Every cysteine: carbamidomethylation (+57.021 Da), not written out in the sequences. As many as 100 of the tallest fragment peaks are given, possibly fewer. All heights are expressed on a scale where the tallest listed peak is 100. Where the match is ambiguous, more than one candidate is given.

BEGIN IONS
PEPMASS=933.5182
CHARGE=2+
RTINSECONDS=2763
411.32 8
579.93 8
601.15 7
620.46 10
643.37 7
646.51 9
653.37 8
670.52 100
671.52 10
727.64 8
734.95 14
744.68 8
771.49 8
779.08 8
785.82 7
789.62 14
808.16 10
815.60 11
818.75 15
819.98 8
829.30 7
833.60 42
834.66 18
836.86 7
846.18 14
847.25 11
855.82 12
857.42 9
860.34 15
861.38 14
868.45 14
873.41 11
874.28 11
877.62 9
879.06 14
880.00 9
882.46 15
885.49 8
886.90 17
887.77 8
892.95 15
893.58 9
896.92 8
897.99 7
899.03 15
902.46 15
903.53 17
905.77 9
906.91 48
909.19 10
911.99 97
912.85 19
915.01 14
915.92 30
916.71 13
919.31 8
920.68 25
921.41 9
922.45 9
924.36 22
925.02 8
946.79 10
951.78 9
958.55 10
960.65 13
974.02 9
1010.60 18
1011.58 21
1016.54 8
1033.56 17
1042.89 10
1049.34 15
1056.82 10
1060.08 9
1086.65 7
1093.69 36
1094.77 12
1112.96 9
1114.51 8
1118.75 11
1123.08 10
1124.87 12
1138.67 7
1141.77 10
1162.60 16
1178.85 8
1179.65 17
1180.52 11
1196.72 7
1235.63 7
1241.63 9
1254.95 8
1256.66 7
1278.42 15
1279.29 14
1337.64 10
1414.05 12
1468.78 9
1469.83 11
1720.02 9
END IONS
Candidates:
1. LNGLNNFFIYPGQKLK: 0.99
Molecular formula: C89H136N22O22 | Theoretical neutral mass: 1865.0200 Da | Error: +1.0 ppm | Matched intensity: 28% | Backbone bonds with an ion: 6 of 15 | Observed mass: 1865.022 Da | Order not shown by the fragments: L1-L4, N5-F7, P11-L15
Ions assigned:
| m/z | ion |
|---|---|
| 653.37 | y6-NH3 |
| 670.52 | y6 |
| 671.52 | y6+i |
| 734.95 | y12²⁺ |
| 815.60 | y7-H2O |
| 833.60 | y7 |
| 834.66 | y7+i |
| 902.46 | b8-H2O |
| 903.53 | b8-NH3 |
| 920.68 | b8 |
| 946.79 | y8 |
| 1033.56 | b9 |
| 1093.69 | y9 |
| 1094.77 | y9+i |
| 1178.85 | b10-H2O |
| 1179.65 | b10-NH3 |
| 1180.52 | b10-NH3+i |
| 1196.72 | b10 |
| 1468.78 | y12 |
| 1720.02 | b15 |

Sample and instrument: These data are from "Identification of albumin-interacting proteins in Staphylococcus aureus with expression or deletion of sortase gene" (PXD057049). The sample under study is from Staphylococcus aureus. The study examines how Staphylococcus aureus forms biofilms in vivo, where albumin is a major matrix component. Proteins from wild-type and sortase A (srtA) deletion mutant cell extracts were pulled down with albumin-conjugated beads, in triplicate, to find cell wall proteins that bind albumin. Recorded for this sample: genotype: wild type; treatment: albumin bait; extract: albumin pull-down. The sample was digested using trypsin. Instrument: LTQ Orbitrap Elite; fragmentation: CID. MS2 resolution: low (0.5 m/z tolerance).